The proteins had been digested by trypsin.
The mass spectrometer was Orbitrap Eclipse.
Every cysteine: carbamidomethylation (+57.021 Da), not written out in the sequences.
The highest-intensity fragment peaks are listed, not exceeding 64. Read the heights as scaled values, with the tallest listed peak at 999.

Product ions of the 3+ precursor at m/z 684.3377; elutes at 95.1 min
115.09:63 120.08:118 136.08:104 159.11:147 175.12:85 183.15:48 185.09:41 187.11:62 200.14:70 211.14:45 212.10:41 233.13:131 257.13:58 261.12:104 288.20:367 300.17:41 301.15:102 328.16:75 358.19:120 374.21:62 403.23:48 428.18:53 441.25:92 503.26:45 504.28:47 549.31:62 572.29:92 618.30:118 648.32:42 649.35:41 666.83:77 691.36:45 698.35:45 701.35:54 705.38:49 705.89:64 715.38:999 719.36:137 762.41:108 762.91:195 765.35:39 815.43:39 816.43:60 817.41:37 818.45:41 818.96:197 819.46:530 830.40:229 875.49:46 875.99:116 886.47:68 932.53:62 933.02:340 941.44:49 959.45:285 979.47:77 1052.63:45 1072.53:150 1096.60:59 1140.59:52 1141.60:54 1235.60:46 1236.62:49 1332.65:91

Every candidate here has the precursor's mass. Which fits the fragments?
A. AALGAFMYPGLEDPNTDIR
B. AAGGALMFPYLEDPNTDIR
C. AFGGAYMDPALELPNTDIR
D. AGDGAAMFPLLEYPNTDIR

Answer B: AAGGALMFPYLEDPNTDIR. Ion matches (b and y): 10 for A, 19 for B, 6 for C and 6 for D.

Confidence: confident
Matched peaks:
y1 175.12
y2 288.20
y3 403.23
y4 504.28
y6 715.38
y6²⁺ 358.19
y7 830.40
y8 959.45
y9 1072.53
y10 1235.60
y10²⁺ 618.30
y11 1332.65
y11²⁺ 666.83
b4 257.13
b5 328.16
b6 441.25
b7 572.29
b8 719.36
b10 979.47
y5-NH3²⁺ 301.15
y6-NH3 698.35
y8-H2O 941.44
a2 115.09
a5 300.17
a8 691.36
int. PN 212.10
int. PY-CO 233.13
int. PY 261.12
int. PYL 374.21
int. DPNT 428.18
imm. F 120.08
imm. Y 136.08